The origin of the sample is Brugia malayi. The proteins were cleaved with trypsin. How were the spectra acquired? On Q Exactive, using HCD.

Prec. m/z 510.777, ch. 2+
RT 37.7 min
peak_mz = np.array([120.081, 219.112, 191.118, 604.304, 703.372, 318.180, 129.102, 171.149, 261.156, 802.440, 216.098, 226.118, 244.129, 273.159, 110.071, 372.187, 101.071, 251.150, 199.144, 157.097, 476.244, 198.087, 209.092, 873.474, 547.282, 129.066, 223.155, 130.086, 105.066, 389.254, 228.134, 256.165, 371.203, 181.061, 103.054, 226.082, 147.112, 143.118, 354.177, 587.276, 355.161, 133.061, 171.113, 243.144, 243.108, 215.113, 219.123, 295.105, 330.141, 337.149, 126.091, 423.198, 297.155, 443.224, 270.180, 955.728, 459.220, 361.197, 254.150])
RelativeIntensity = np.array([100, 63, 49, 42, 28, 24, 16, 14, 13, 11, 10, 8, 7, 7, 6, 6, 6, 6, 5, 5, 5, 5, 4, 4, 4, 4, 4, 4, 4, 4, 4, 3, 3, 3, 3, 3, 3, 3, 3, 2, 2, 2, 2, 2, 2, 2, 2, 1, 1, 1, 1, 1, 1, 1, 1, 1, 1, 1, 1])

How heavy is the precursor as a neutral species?
(m/z − 1.00728) × 2 = 1019.539 Da.

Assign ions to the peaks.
{"147.11": "y1", "261.16": "y2", "476.24": "y4", "547.28": "y5", "604.30": "y6", "703.37": "y7", "802.44": "y8", "873.47": "y9", "219.11": "b2", "318.18": "b3", "129.10": "y1-H2O", "130.09": "y1-NH3", "243.14": "y2-H2O", "244.13": "y2-NH3", "371.20": "y3-H2O", "372.19": "y3-NH3", "459.22": "y4-NH3", "587.28": "y6-NH3", "191.12": "a2", "129.07": "int. GA", "143.12": "int. AV-CO", "157.10": "int. VG", "171.11": "int. AV", "171.15": "int. VV-CO", "198.09": "int. SQ-H2O", "199.14": "int. VV", "215.11": "int. QN-CO", "216.10": "int. SQ", "228.13": "int. VGA", "243.11": "int. QN", "256.17": "int. VVG", "270.18": "int. AVV", "330.14": "int. SQN", "101.07": "Q immonium", "120.08": "F immonium"}

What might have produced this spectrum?
FAVVGASQNK
Conf.: 99%

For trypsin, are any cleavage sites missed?
Missed cleavages: none.

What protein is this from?
Myosin heavy chain (Q04009), residues 196 to 205 (shared; other genes: 1).